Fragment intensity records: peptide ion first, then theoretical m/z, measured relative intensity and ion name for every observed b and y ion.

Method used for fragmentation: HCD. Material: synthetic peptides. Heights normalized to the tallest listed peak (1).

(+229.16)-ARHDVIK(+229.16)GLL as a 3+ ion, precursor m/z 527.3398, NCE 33
132.102 <0.03> <y1>
229.158 <0.07> <b2^2>
245.186 <0.01> <y2>
297.687 <0.11> <b3^2>
355.201 <1.00> <b4^2>
404.735 <0.12> <b5^2>
457.308 <0.08> <b2>
461.277 <0.06> <b6^2>
562.355 <0.06> <y8^2>
639.906 <0.02> <b7^2>
640.406 <0.02> <y9^2>
659.465 <0.13> <y4>
668.417 <0.02> <b8^2>
709.394 <0.03> <b4>
772.549 <0.11> <y5>
871.618 <0.25> <y6>
921.547 <0.01> <b6>
986.645 <0.05> <y7>
1123.704 <0.02> <y8>

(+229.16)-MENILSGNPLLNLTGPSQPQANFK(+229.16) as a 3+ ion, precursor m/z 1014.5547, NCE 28
376.276 <0.44> <y1>
467.271 <0.21> <y6^2>
523.344 <0.10> <y2>
623.343 <0.33> <y9^2>
637.387 <0.08> <y3>
651.854 <0.24> <y10^2>
702.378 <0.09> <y11^2>
708.424 <0.10> <y4>
717.380 <0.09> <b4>
815.941 <0.05> <y13^2>
830.464 <0.20> <b5>
917.496 <0.09> <b6>
933.536 <1.00> <y6>
974.518 <0.07> <b7>
1061.594 <0.05> <y7>
1088.561 <0.49> <b8>
1245.679 <0.19> <y9>
1298.698 <0.10> <b10>
1302.700 <0.23> <y10>
1403.748 <0.17> <y11>
1411.782 <0.10> <b11>
1525.825 <0.06> <b12>
1638.909 <0.04> <b13>

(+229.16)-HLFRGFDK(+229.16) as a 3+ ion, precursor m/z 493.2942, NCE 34
184.118 <0.07> <b1^2>
240.660 <0.06> <b2^2>
314.194 <0.03> <b3^2>
367.229 <1.00> <b1>
376.276 <0.86> <y1>
392.245 <0.15> <b4^2>
420.756 <0.05> <b5^2>
426.250 <0.03> <y5^2>
480.313 <0.67> <b2>
491.303 <0.47> <y2>
494.290 <0.04> <b6^2>
499.785 <0.09> <y6^2>
551.803 <0.45> <b7^2>
556.327 <0.29> <y7^2>
627.382 <0.23> <b3>
638.371 <0.22> <y3>
695.393 <0.59> <y4>
1102.599 <0.04> <b7>

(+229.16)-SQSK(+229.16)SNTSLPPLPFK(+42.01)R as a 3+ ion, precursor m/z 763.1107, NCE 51
175.119 <1.00> <y1>
295.176 <0.08> <y4^2>
317.202 <0.61> <b1>
345.224 <0.16> <y2>
445.261 <0.50> <b2>
488.795 <0.11> <b5^2>
492.293 <0.08> <y3>
532.293 <0.29> <b3>
545.816 <0.36> <b6^2>
589.346 <0.58> <y4>
596.340 <0.21> <b7^2>
639.856 <0.24> <b8^2>
702.430 <0.10> <y5>
799.482 <0.22> <y6>
889.551 <0.05> <b4>
896.535 <0.20> <y7>
976.583 <0.04> <b5>
1090.626 <0.05> <b6>

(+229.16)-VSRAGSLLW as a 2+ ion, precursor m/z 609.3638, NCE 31
205.097 <0.32> <y1>
318.181 <0.20> <y2>
322.208 <0.02> <b4^2>
329.239 <0.08> <b1>
350.719 <0.03> <b5^2>
394.235 <0.09> <b6^2>
416.271 <0.02> <b2>
450.777 <0.37> <b7^2>
507.319 <1.00> <b8^2>
572.372 <0.03> <b3>
787.462 <0.04> <b6>
802.457 <0.02> <y7>
889.489 <0.16> <y8>
900.546 <0.18> <b7>
1013.630 <0.18> <b8>

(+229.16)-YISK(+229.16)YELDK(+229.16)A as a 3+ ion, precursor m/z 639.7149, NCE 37
393.234 <0.52> <b1>
447.313 <1.00> <y2>
475.807 <0.23> <b4^2>
506.318 <0.23> <b2>
557.339 <0.15> <b5^2>
562.340 <0.16> <y3>
593.350 <0.10> <b3>
621.860 <0.51> <b6^2>
662.897 <0.08> <y7^2>
675.424 <0.21> <y4>
678.402 <0.10> <b7^2>
706.414 <0.30> <y8^2>
735.916 <0.75> <b8^2>
762.956 <0.31> <y9^2>
804.466 <0.11> <y5>
967.530 <0.10> <y6>
1242.714 <0.02> <b6>

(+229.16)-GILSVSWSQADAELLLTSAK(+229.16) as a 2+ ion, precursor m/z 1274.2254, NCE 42
287.192 <0.78> <b1>
376.276 <0.73> <y1>
400.276 <0.83> <b2>
447.313 <0.24> <y2>
513.360 <0.71> <b3>
534.345 <0.35> <y3>
600.392 <1.00> <b4>
635.393 <0.28> <y4>
699.460 <0.31> <b5>
748.477 <0.24> <y5>
786.492 <0.34> <b6>
861.561 <0.13> <y6>
972.572 <0.13> <b7>
974.645 <0.09> <y7>
1059.604 <0.13> <b8>

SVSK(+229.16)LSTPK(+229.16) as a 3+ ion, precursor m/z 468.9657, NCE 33
187.108 <0.17> <b2>
237.168 <0.28> <y2^2>
274.140 <0.05> <b3>
316.202 <0.03> <b4^2>
372.744 <0.04> <b5^2>
376.276 <0.37> <y1>
473.328 <1.00> <y2>
566.379 <0.05> <y6^2>
574.376 <0.23> <y3>
609.895 <0.32> <y7^2>
631.398 <0.14> <b4>
661.408 <0.23> <y4>
774.492 <0.07> <y5>
831.514 <0.04> <b6>

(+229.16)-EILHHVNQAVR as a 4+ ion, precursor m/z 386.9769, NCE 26
173.116 <0.02> <y3^2>
175.119 <0.47> <y1>
274.187 <1.00> <y2>
287.171 <0.06> <b5^3>
294.167 <0.01> <y5^2>
345.224 <0.66> <y3>
358.208 <0.36> <b7^3>
358.537 <0.21> <y9^3>
359.213 <0.41> <b1>
361.724 <0.09> <b4^2>
400.894 <0.10> <b8^3>
412.230 <0.09> <y7^2>
430.253 <0.92> <b5^2>
472.297 <0.55> <b2>
473.283 <0.33> <y4>
479.787 <0.33> <b6^2>
480.760 <0.15> <y8^2>
536.809 <0.65> <b7^2>
537.302 <0.44> <y9^2>
585.381 <0.24> <b3>
587.326 <0.09> <y5>
600.838 <0.19> <b8^2>
636.357 <0.02> <b9^2>
686.394 <0.06> <y6>
722.440 <0.68> <b4>
823.453 <0.03> <y7>
859.499 <0.01> <b5>

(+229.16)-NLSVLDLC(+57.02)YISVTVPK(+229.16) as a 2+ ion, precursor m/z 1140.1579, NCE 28
344.213 <0.06> <b1>
457.297 <0.05> <b2>
473.328 <1.00> <y2>
572.397 <0.10> <y3>
643.398 <0.10> <b4>
673.445 <0.15> <y4>
756.482 <0.11> <b5>
859.545 <0.15> <y6>
871.509 <0.24> <b6>
984.593 <0.10> <b7>
1135.692 <0.05> <y8>
1144.623 <0.09> <b8>
1295.723 <0.06> <y9>
1307.687 <0.09> <b9>
1408.807 <0.09> <y10>
1420.771 <0.12> <b10>
1523.834 <0.04> <y11>
1806.987 <0.03> <b14>

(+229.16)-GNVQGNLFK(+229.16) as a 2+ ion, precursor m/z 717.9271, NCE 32
287.192 <0.30> <b1>
376.276 <1.00> <y1>
401.235 <0.83> <b2>
500.303 <0.72> <b3>
523.344 <0.72> <y2>
628.362 <0.71> <b4>
636.428 <0.28> <y3>
685.383 <0.27> <b5>
750.471 <0.23> <y4>
799.426 <0.77> <b6>
807.493 <0.94> <y5>
912.510 <0.68> <b7>
935.551 <0.68> <y6>
1034.620 <0.25> <y7>
1059.578 <0.47> <b8>
1148.662 <0.40> <y8>